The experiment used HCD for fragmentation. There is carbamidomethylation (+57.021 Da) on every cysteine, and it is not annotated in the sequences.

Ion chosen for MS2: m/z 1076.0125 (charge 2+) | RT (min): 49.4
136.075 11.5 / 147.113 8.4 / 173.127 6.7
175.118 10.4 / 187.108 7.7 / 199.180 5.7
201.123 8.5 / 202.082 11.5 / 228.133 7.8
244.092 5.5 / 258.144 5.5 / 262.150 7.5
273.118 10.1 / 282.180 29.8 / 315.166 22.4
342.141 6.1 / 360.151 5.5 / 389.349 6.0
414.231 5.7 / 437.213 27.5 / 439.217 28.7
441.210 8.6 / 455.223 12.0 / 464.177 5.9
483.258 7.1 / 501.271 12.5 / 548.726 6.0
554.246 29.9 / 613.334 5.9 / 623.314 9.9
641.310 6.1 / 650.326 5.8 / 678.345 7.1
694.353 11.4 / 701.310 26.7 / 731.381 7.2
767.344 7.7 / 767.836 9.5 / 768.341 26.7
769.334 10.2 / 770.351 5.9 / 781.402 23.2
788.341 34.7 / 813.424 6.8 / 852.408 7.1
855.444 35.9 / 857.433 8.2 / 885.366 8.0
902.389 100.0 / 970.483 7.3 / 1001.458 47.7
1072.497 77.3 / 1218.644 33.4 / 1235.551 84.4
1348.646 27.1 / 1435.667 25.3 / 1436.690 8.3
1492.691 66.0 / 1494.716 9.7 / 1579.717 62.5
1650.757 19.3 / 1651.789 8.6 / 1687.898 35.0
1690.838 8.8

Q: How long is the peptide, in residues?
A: 20 amino acid residues.

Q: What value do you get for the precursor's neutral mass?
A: Result 2150.010 Da; calc: (m/z − 1.00728) × 2.

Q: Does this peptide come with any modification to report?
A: None.

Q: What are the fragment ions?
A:
147.113 → y1 +K
439.217 → y3 +YE
554.246 → y4 +D
701.310 → y5 +F
788.341 → y6 +S
902.389 → y7 +N
1001.458 → y8 +V
1072.497 → y9 +A
1235.551 → y10 +Y
1348.646 → y11 +L
1435.667 → y12 +S
1492.691 → y13 +G
1579.717 → y14 +S
1650.757 → y15 +A
187.108 → b2 +VS
414.231 → b4 +IN
501.271 → b5 +S
258.144 → y2-H2O
885.366 → y7-NH3
282.180 → b3-H2O
483.258 → b5-H2O
173.127 → internal-SI-CO
201.123 → internal-SI
202.082 → internal-NS
228.133 → internal-IN
273.118 → internal-NSA
315.166 → internal-SIN
360.151 → internal-NSAS
464.177 → internal-NSFD
136.075 → imm. Y

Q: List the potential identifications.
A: VSINSASGSLYAVNSFDYEK
ID confidence: near certain, 99%
Alternatives: none in contention

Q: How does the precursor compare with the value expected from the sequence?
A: The theoretical m/z is 1076.0157, which gives an error of -2.9 ppm.

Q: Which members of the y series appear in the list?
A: y1, y3, y4, y5, y6, y7, y8, y9, y10, y11, y12, y13, y14 and y15.